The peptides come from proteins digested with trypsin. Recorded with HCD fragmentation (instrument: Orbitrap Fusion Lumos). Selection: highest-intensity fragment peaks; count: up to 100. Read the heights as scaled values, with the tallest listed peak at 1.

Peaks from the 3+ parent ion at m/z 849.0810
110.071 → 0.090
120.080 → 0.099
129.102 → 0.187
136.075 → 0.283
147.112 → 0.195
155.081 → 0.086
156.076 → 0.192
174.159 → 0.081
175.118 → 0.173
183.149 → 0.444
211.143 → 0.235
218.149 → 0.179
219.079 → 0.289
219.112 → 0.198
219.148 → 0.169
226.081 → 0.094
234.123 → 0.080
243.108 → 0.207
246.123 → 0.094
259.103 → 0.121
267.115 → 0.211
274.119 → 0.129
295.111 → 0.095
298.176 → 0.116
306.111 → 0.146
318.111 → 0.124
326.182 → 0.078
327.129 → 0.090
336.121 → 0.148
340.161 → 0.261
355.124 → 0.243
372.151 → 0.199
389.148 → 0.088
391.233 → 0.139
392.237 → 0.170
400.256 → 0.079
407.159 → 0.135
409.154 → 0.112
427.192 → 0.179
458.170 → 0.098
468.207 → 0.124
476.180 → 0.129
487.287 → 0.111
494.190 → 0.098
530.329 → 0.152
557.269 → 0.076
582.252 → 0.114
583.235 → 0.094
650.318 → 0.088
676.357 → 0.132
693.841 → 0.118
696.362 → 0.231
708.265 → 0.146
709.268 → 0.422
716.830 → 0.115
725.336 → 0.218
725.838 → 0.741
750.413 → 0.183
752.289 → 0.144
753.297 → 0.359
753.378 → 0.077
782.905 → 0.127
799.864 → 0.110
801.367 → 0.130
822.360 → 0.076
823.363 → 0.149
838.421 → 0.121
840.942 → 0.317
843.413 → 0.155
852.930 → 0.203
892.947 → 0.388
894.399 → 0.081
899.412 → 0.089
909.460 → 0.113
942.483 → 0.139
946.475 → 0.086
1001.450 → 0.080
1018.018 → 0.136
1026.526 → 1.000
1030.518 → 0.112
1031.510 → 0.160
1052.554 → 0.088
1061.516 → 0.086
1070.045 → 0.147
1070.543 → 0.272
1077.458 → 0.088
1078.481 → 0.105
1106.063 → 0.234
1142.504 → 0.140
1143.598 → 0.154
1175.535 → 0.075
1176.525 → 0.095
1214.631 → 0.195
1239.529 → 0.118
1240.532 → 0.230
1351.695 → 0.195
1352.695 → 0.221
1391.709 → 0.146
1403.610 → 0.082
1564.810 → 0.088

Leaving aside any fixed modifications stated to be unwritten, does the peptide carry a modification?
Yes. Present: oxidation on M3.

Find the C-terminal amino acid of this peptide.
Arginine (R)

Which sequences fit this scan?
STM[Oxidation]ASPAVGYGGVHALEQQDIIER 99%

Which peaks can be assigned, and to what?
immonium H	110.07
immonium Y	136.08
y1	175.12
int M[Oxidation]AS	306.11
b3-H2O	318.11
b3	336.12
int QQD	372.15
b4-H2O	389.15
b4	407.16
b5-H2O	476.18
b5	494.19
y4	530.33
y11 2+	676.36
y14 2+	782.91
p-NH3 3+	843.41
y16 2+	892.95
y17 2+	942.48
y19-NH3 2+	1018.02
y19 2+	1026.53
y8	1030.52
y20 2+	1070.05
y20 2+ isotope	1070.54
b12-H2O	1077.46
y9	1143.60
b13-H2O	1176.53
y10	1214.63
y11	1351.70
y11 isotope	1352.70
y14	1564.81

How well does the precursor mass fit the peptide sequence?
Computed m/z 849.0832, giving -2.6 ppm error.

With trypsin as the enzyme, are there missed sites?
No missed cleavages.

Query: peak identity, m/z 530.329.
m/z 530.329 represents y4, namely the last 4 residues (IIER), charge 1+.

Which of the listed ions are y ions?
y1, y4, y8, y9, y10, y11, y14, y16, y17, y19 and y20.